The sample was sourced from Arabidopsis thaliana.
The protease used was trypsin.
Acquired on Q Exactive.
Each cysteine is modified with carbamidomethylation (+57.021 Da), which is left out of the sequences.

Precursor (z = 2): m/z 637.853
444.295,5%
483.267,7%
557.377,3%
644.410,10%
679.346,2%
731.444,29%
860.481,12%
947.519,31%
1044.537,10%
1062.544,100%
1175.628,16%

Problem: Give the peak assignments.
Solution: 444.295: y4, 557.377: y5, 644.410: y6, 731.444: y7, 860.481: y8, 947.519: y9, 1062.544: y10, 1175.628: y11, 1044.537: y10-H2O

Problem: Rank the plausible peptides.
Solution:
1) VLDSESSIVGIR (confident)

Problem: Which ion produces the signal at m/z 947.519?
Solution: That's y9 at m/z 947.519, in other words the last 9 residues (SESSIVGIR), charge 1+.